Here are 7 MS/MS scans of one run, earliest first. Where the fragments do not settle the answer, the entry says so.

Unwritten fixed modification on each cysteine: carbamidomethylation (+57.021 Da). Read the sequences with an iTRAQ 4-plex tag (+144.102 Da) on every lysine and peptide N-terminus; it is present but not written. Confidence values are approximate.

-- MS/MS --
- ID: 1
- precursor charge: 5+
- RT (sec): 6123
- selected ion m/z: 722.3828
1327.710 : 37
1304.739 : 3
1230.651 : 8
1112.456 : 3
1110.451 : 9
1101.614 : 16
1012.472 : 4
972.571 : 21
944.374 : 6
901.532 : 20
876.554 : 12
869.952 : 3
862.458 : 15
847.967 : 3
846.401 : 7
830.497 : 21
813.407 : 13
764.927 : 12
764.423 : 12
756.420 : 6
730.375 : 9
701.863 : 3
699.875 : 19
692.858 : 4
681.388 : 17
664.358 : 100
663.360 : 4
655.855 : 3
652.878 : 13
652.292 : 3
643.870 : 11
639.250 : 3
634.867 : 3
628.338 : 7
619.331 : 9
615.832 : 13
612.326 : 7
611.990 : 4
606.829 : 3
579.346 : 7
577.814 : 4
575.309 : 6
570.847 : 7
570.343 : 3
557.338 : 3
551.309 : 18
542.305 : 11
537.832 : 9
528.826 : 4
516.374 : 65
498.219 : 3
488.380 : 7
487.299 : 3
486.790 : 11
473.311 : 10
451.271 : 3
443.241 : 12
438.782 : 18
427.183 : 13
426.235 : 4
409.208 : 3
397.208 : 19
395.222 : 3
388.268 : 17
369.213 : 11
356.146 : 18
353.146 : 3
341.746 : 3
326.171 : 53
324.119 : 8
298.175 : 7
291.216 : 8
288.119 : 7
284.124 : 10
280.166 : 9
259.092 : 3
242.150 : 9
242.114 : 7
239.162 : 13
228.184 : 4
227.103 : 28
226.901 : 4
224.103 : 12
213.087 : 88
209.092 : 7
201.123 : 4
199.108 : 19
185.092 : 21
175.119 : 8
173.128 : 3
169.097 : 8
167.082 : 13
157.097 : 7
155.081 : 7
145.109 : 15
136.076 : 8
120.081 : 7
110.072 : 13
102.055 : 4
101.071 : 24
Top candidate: VKPPPS[Phospho]PTTEGPSLQPDLAPEEAAGTQRPK [98%]
Peak identities: 101.071 imm. Q, 102.055 imm. E, 145.109 intact tag, 155.081 int GP, 157.097 int PS-CO, 167.082 int PS-H2O, 169.097 int AP, 173.128 int SL-CO, 185.092 int PS, 199.108 int PT, 201.123 int SL, 209.092 int PE-H2O, 213.087 int PD, 224.103 int GPS-H2O, 227.103 int PE, 242.114 int GPS, 242.150 int LQ, 259.092 int EE, 280.166 int PSL-H2O, 284.124 int EGP, 288.119 int TEG, 291.216 y1, 298.175 int PSL, 326.171 int PDL, 356.146 int PEE, 388.268 y2, 397.208 int PDLA, 426.235 int PSLQ, 427.183 int APEE, 438.782 b6-H3PO4++, 443.241 y11+++, 451.271 y7++, 486.790 y8++, 488.380 a2, 498.219 int PEEAA, 516.374 b2, 537.832 b8-H3PO4++, 542.305 y9-H2O++, 551.309 y9++, 575.309 y15+++, 577.814 b8-H2O++, 606.829 y10-H2O++, 615.832 y10++, 628.338 b9-H2O++, 652.878 b10-H3PO4++, 664.358 y11++, 681.388 b11-H3PO4++, 692.858 b10-H2O++, 699.875 y12++, 701.863 b10++, 730.375 b11++, 756.420 y13++, 813.407 b13-H2O++, 830.497 y6, 862.458 y15++, 869.952 b14-H2O++, 876.554 b6-H3PO4, 901.532 y7, 972.571 y8, 1101.614 y9, 1230.651 y10, 1304.739 b10-H3PO4, 1327.710 y11

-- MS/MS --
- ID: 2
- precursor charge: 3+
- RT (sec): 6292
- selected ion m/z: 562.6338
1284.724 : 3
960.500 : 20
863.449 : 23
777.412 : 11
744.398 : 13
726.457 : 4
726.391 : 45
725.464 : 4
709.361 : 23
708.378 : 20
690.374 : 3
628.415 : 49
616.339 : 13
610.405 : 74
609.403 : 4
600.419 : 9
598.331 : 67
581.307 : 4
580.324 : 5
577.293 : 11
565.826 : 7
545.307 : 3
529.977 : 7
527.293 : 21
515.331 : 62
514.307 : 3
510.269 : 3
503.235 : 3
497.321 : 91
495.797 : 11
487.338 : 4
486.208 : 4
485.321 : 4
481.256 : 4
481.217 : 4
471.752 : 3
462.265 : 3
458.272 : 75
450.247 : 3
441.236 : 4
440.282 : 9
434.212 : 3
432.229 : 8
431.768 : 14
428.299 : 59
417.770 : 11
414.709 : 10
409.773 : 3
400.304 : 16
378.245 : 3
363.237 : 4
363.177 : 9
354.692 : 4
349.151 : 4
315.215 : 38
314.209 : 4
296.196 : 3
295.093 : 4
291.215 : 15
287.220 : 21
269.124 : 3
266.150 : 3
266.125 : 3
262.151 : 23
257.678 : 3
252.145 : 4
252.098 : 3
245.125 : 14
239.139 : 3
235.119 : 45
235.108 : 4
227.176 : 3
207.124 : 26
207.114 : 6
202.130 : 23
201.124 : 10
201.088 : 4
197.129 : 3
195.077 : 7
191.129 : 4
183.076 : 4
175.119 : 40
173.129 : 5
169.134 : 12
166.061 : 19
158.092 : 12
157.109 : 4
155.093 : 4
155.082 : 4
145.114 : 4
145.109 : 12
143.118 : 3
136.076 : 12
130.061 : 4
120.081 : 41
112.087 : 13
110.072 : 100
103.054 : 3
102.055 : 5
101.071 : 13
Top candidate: GILSLPHQAS[Phospho]PVSR [99%]
Peak identities: 101.071 imm. Q, 110.072 imm. H, 112.087 imm. R-NH3, 145.109 intact tag, 157.109 y1-H2O, 158.092 y1-NH3, 169.134 int PV-CO, 173.129 int LS-CO, 175.119 y1, 197.129 int PV, 201.124 int LS, 202.130 b1, 207.124 int PH-CO, 227.176 int IL, 235.119 int PH, 245.125 y2-NH3, 262.151 y2, 266.125 int HQ, 287.220 a2, 296.196 int ILS-H2O, 314.209 int ILS, 315.215 b2, 363.177 int PHQ, 400.304 a3, 428.299 b3, 431.768 b7++, 432.229 y8-H3PO4++, 434.212 int PHQA, 458.272 y4, 481.217 y8++, 487.338 a4, 495.797 b8++, 497.321 b4-H2O, 515.331 b4, 527.293 y5-H3PO4, 529.977 precursor-H3PO4+++, 565.826 b10-H3PO4++, 598.331 y6-H3PO4, 600.419 a5, 610.405 b5-H2O, 628.415 b5, 725.464 b6, 726.391 y7-H3PO4, 863.449 y8-H3PO4, 960.500 y9-H3PO4

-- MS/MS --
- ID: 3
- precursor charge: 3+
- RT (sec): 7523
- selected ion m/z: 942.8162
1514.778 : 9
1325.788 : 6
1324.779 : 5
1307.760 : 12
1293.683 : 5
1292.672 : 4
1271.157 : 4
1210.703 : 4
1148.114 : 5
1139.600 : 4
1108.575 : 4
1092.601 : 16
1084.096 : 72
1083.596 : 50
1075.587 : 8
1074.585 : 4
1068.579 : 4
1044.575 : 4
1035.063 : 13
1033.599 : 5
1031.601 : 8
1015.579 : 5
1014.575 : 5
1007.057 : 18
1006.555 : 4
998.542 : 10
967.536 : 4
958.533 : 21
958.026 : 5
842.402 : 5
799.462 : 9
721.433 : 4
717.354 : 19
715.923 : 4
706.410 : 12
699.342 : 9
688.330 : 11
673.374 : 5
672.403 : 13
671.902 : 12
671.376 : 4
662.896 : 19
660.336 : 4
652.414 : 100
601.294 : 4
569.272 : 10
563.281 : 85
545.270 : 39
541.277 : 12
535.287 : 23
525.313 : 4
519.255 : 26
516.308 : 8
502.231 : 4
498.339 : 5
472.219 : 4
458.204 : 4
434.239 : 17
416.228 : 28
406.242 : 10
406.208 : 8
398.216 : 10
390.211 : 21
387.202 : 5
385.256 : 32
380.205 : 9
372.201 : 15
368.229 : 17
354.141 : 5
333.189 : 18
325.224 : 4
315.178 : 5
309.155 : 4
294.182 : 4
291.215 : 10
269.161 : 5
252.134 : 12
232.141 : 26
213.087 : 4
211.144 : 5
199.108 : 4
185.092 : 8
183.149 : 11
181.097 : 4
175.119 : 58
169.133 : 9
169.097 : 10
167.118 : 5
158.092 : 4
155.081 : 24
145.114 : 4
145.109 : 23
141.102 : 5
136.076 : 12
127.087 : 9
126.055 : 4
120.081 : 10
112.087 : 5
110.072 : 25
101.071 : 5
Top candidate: STTEPGPPGYSVSPPVPGRS[Phospho]PGLPIR [95%]
Peak identities: 112.087 imm. R-NH3, 127.087 int PG-CO, 136.076 imm. Y, 145.109 intact tag, 155.081 int PG, 158.092 y1-NH3, 175.119 y1, 183.149 int LP-CO, 185.092 int SP, 211.144 int LP, 232.141 b1, 252.134 int PGP, 294.182 int PPV, 309.155 int GPPG, 315.178 b2-H2O, 333.189 b2, 368.229 y3-NH3, 385.256 y3, 406.208 int PGPPG, 406.242 a3, 416.228 b3-H2O, 434.239 b3, 498.339 y4, 502.231 int PPGYS, 516.308 y10-H3PO4++, 535.287 a4, 545.270 b4-H2O, 563.281 b4, 569.272 int PGPPGY, 601.294 int PPGYSV, 652.414 y6, 660.336 b5, 662.896 y13-H3PO4++, 699.342 b6-H2O, 706.410 y14-H3PO4++, 717.354 b6, 721.433 y7-H3PO4, 799.462 y16-H3PO4++, 958.026 y19-H3PO4++, 1006.555 y20-H3PO4++, 1035.063 y21-H3PO4++, 1083.596 y22-H3PO4++, 1084.096 y22-H3PO4++ iso1, 1148.114 y23-H3PO4++, 1324.779 y13-H3PO4, 1325.788 y13-H3PO4 iso1

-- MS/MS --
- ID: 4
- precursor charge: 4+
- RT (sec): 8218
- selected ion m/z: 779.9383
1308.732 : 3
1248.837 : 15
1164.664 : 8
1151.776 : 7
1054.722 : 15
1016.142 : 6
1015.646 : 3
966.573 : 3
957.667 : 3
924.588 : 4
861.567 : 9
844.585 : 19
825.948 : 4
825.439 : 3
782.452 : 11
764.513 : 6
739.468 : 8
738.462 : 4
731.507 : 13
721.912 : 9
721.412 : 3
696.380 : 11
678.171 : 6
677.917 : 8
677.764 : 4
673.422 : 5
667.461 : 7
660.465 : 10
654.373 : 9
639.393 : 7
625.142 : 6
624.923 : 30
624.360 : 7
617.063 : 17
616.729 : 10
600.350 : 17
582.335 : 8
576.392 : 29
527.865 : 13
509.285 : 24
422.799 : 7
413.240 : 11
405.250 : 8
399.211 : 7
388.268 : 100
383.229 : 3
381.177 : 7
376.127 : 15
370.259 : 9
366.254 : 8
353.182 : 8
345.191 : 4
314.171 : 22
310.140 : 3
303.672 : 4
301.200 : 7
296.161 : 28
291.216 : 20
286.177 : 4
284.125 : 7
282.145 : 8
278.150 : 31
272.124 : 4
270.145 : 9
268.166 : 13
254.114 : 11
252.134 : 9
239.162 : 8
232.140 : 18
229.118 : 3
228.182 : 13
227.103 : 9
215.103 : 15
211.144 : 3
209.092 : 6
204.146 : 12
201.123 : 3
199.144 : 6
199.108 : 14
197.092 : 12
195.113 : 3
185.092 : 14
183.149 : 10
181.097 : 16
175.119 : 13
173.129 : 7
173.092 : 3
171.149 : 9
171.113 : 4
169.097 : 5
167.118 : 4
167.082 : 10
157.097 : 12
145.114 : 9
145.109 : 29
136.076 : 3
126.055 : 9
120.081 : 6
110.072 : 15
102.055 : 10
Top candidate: SPPT[Phospho]PTALLS[Phospho]PTKEPPPLLAKPK [75%] or SPPT[Phospho]PT[Phospho]ALLSPTKEPPPLLAKPK [15%] or SPPTPT[Phospho]ALLS[Phospho]PTKEPPPLLAKPK [10%]
Peak identities (best match): 102.055 imm. E, 145.109 intact tag, 204.146 a1, 232.140 b1, 252.134 int PTA-H2O, 268.166 int TAL-H2O, 270.145 int PTA, 286.177 int TAL, 291.216 y1, 301.200 a2, 366.254 y4++, 370.259 y2-H2O, 376.127 int PPT[Phospho], 383.229 int PTAL, 388.268 y2, 405.250 int PPPL, 422.799 y5++, 509.285 b4-H3PO4, 527.865 y7++, 576.392 y8++, 600.350 int PTKE, 616.729 y13+++, 617.063 y13+++ iso1, 624.923 y9++, 660.465 y3, 667.461 int PLLAK, 731.507 y4, 764.513 int PPLLAK, 844.585 y5, 924.588 y13++, 957.667 y6, 1015.646 y15-H3PO4++, 1016.142 y15-H3PO4++ iso1, 1054.722 y7, 1151.776 y8, 1248.837 y9

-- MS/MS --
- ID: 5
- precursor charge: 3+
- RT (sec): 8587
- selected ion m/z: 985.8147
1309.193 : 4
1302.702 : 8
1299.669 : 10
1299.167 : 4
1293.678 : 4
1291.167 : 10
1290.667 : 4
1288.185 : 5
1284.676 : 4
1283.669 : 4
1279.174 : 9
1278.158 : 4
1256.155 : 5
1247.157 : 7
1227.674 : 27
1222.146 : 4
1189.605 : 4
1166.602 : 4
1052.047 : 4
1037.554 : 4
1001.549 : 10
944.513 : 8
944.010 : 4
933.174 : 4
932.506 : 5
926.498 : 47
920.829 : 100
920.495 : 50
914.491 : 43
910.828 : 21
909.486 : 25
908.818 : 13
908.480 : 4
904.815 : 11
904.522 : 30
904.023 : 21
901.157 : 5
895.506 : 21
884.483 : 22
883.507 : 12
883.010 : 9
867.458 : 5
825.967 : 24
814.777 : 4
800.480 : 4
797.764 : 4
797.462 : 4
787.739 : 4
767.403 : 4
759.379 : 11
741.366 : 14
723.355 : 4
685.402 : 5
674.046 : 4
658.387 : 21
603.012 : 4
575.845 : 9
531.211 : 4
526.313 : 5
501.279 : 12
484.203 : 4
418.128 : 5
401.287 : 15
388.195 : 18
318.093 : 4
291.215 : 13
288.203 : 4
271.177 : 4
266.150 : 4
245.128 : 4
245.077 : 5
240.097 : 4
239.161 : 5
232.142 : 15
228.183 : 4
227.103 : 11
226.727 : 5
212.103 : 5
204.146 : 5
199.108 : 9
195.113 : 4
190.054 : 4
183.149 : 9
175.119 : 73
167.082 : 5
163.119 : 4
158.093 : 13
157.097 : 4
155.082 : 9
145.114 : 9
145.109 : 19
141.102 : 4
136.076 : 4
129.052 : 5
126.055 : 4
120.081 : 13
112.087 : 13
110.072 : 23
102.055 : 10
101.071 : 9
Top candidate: SSS[Phospho]LGNS[Phospho]PDRGPLRPFVPEQELLR [60%] or SS[Phospho]SLGNS[Phospho]PDRGPLRPFVPEQELLR [35%]
Peak identities (best match): 101.071 imm. Q, 102.055 imm. E, 112.087 imm. R-NH3, 120.081 imm. F, 145.109 intact tag, 158.093 y1-NH3, 175.119 y1, 204.146 a1, 232.142 b1, 271.177 y2-NH3, 288.203 y2, 388.195 b3-H3PO4, 401.287 y3, 484.203 int PEQE, 501.279 b4-H3PO4, 658.387 y5, 797.462 y13++, 825.967 y14++, 867.458 y7-NH3, 884.483 y7, 895.506 y15-NH3++, 904.023 y15++, 904.522 y15++ iso1, 1001.549 y17-NH3++, 1227.674 y10

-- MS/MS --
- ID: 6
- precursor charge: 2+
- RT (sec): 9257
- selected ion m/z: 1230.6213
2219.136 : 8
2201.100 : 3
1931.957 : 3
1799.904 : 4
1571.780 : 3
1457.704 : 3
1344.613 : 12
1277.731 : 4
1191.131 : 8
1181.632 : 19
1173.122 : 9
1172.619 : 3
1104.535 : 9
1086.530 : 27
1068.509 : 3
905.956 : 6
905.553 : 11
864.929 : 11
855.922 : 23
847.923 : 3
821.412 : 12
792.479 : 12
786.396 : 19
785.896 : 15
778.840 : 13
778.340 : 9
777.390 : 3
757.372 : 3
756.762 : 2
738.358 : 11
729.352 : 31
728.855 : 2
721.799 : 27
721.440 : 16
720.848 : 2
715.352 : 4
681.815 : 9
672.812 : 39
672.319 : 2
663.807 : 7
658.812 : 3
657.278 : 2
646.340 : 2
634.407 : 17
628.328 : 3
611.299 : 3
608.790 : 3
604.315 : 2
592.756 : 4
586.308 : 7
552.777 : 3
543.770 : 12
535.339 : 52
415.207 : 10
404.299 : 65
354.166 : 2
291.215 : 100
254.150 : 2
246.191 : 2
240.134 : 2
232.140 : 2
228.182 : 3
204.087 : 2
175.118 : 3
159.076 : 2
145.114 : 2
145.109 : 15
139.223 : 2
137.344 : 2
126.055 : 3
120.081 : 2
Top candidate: SNS[Phospho]GRELTDEEILASVMIK [40%] or S[Phospho]NSGRELTDEEILASVMIK [30%] or SNSGRELT[Phospho]DEEILASVMIK [25%]
Peak identities (best match): 145.109 intact tag, 159.076 int AS, 232.140 b1, 291.215 y1, 404.299 y2, 415.207 b3-H3PO4, 535.339 y3, 543.770 b9-H3PO4++, 592.756 b9++, 628.328 b5-H3PO4, 634.407 y4, 657.278 b10++, 672.812 b11-H3PO4++, 721.440 y5, 721.799 b11++, 729.352 b12-H3PO4++, 757.372 b6-H3PO4, 778.340 b12++, 778.840 b12++ iso1, 785.896 b13-H3PO4++, 786.396 b13-H3PO4++ iso1, 792.479 y6, 821.412 b14-H3PO4++, 864.929 b15-H3PO4++, 905.553 y7, 1086.530 b9-H3PO4, 1181.632 precursor-H3PO4++, 1344.613 b11-H3PO4, 1457.704 b12-H3PO4

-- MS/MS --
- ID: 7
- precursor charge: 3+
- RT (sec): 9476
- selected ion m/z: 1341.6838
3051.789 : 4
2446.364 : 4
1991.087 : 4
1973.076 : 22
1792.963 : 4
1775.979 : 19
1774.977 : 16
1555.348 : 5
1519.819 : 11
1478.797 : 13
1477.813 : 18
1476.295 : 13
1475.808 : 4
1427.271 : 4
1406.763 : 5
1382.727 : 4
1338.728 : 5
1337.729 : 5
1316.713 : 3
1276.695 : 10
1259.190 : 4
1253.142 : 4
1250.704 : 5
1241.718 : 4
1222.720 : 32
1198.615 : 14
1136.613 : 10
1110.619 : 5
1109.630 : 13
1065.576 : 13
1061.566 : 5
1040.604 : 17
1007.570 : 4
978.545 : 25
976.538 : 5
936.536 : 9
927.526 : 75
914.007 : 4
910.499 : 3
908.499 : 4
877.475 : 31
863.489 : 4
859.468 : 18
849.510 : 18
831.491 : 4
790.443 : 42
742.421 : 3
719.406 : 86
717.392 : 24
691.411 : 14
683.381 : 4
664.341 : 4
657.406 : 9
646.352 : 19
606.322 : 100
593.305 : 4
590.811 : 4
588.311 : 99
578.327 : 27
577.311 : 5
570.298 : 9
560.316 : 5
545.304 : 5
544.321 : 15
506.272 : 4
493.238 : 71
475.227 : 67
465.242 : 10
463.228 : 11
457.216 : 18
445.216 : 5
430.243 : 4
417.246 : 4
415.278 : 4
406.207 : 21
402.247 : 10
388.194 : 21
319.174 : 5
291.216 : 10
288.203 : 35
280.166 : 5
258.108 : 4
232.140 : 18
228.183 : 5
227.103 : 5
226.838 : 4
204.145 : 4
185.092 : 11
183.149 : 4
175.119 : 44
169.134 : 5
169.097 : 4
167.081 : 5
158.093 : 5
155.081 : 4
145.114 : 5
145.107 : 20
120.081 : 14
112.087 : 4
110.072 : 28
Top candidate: SSSSLLASPSHIAAKEPT[Phospho]PSIASDIS[Phospho]LPIATQELR [75%] or SSSSLLASPSHIAAKEPTPSIAS[Phospho]DIS[Phospho]LPIATQELR [15%] or SSSSLLASPSHIAAKEPTPS[Phospho]IASDIS[Phospho]LPIATQELR [10%]
Peak identities (best match): 110.072 imm. H, 112.087 imm. R-NH3, 158.093 y1-NH3, 167.081 int SP-H2O, 175.119 y1, 185.092 int SP, 204.145 a1, 227.103 int EP, 232.140 b1, 258.108 int QE, 288.203 y2, 319.174 b2, 388.194 b3-H2O, 402.247 int KE, 406.207 b3, 415.278 int AAK, 417.246 y3, 465.242 a4, 475.227 b4-H2O, 493.238 b4, 506.272 int PSHIA, 544.321 int AAKE, 545.304 y4, 577.311 int PSHIAA, 578.327 a5, 588.311 b5-H2O, 590.811 b11-H2O++, 606.322 b5, 646.352 y5, 691.411 a6, 717.392 y6, 719.406 b6, 790.443 b7, 859.468 b8-H2O, 863.489 b15++, 877.475 b8, 910.499 y8-NH3, 927.526 y8, 976.538 b17++, 1040.604 y9, 1061.566 b10, 1109.630 y10-H3PO4, 1198.615 b11, 1222.720 y11-H3PO4, 1382.727 b13

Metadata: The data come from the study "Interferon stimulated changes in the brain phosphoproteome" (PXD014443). The sample was sourced from Mus musculus. Urea/thiourea lysis, reduction/alkylation, trypsin digestion, 4-plex iTRAQ labelling, phosphopeptide enrichment into single, multi and non-phosphorylated pools, offline HILIC fractionation (10 fractions), DDA on Q Exactive Plus. Enzyme: trypsin.